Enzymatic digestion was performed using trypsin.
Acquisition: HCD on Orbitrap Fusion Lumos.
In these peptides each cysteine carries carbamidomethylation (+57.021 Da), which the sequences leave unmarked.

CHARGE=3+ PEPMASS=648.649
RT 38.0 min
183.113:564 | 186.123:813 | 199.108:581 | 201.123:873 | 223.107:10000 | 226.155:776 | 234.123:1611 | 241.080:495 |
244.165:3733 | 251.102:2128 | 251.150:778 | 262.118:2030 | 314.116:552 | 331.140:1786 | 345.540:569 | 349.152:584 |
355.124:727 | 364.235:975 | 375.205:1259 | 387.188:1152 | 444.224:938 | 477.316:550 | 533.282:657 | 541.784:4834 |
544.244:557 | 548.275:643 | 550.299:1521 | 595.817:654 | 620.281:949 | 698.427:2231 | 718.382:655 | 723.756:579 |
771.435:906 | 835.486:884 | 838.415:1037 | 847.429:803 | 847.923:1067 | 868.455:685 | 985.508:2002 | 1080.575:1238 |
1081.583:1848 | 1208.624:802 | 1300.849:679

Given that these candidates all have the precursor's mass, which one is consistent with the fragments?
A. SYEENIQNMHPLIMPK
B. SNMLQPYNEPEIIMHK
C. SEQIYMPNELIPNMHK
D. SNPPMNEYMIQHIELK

Answer: A
b and y ions that find a matching peak: 9 for A, 0 for B, 1 for C and 0 for D.

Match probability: 99%
Fragment matches:
- 223.107: a2
- 244.165: y2
- 698.427: y6
- 251.102: b2
- 375.205: y3
- 1080.575: y9
- 847.923: y14²⁺ M+1
- 838.415: y14-H2O²⁺
- 835.486: y7
- 847.429: y14²⁺
- 1208.624: y10
- 226.155: y2-H2O
- 718.382: y12²⁺